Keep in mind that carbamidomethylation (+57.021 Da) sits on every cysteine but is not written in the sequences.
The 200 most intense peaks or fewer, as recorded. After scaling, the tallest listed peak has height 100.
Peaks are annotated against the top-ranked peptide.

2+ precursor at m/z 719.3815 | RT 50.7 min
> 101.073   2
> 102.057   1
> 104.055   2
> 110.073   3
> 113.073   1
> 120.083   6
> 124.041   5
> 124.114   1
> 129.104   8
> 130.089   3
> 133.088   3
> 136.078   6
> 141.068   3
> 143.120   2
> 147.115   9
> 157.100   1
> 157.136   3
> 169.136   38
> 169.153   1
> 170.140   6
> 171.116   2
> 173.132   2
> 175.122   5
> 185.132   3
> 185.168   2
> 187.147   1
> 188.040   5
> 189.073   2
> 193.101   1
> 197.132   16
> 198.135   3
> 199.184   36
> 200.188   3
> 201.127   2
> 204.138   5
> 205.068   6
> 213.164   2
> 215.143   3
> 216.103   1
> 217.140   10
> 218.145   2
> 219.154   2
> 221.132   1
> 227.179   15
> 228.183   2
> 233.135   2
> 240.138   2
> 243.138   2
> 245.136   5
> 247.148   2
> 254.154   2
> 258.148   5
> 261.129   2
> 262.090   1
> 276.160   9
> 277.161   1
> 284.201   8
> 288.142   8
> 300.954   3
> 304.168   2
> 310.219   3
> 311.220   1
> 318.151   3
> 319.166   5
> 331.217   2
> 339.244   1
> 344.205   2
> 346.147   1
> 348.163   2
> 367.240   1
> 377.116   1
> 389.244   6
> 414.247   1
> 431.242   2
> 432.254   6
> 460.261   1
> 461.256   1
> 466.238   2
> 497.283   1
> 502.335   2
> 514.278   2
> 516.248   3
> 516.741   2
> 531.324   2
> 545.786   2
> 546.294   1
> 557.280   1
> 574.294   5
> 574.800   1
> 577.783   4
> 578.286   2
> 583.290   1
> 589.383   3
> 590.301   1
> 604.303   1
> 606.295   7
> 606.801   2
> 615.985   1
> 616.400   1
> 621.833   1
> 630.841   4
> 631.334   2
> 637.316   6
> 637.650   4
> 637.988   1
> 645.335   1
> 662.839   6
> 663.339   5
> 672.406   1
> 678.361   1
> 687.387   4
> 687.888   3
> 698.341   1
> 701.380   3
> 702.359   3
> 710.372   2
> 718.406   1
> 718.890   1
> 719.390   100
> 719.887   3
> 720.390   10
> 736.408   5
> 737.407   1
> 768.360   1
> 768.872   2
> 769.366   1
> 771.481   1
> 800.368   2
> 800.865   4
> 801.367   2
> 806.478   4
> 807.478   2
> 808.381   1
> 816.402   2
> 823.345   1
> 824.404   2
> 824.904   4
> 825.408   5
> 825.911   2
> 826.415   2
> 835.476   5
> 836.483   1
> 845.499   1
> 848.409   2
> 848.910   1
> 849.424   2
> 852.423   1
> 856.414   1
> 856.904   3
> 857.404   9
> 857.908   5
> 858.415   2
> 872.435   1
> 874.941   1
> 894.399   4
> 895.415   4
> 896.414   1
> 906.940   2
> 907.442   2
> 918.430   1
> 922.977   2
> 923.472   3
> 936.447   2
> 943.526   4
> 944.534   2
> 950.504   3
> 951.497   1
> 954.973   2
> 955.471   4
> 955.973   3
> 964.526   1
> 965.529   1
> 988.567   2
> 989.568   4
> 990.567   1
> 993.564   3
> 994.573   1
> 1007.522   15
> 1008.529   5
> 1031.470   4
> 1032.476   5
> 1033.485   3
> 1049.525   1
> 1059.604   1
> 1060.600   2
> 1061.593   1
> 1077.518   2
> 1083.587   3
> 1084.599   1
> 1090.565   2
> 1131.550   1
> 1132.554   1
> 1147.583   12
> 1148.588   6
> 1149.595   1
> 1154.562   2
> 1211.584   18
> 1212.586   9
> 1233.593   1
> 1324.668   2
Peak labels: 147.115: y1, 276.160: y2, 389.244: y3, 502.335: y4, 736.408: y6, 835.476: y7, 950.504: y8, 1007.522: y9, 1154.562: y10, 577.783: y10 2+, 1211.584: y11, 606.295: y11 2+, 1324.668: y12, 662.839: y12 2+, 227.179: b2, 284.201: b3, 431.242: b4, 702.359: b7, 1049.525: b10, 129.104: y1-H2O, 130.089: y1-NH3, 258.148: y2-H2O, 672.406: y6-CH4SO, 943.526: y9-CH4SO, 1090.565: y10-CH4SO, 545.786: y10-CH4SO 2+, 1147.583: y11-CH4SO, 574.294: y11-CH4SO 2+, 630.841: y12-CH4SO 2+, 367.240: b4-CH4SO, 872.435: b9-CH4SO, 199.184: a2, 710.372: precursor-H2O 2+, 262.090: int. GM(+15.99)G, 318.151: int. LGM(+15.99), 348.163: int. M(+15.99)SL, 377.116: int. GM(+15.99)GD, 102.057: imm E, 104.055: imm M, 200.188: a2 iso1, 228.183: b2 iso1, 277.161: y2 iso1, 574.800: y11-CH4SO 2+ iso1, 578.286: y10 2+ iso1, 606.801: y11 2+ iso1, 663.339: y12 2+ iso1, 737.407: y6 iso1, 836.483: y7 iso1, 944.534: y9-CH4SO iso1, 1008.529: y9 iso1, 1148.588: y11-CH4SO iso1, 1149.595: y11-CH4SO iso2, 1212.586: y11 iso1
Candidate: ILGM(+15.99)GDVM(+15.99)SLIEK
Match confidence: 99%
Mods: oxidation on M4 and oxidation on M8; Elemental formula: C61H108N14O21S2; Calculated mass: 1436.7255 Da; Error: +16.0 ppm; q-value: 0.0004; Source protein: Signal recognition particle protein (ffh, A0A1D2K7G6); Precursor neutral mass: 1436.748 Da

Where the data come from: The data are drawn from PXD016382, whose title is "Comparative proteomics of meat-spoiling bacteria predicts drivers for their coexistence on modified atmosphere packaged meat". Experimental condition: material: bacterial cells; medium: meat simulation medium; time: exponential growth phase. Proteins were digested with trypsin. The fragmentation method was HCD, and the measurements were made on Q Exactive HF-X.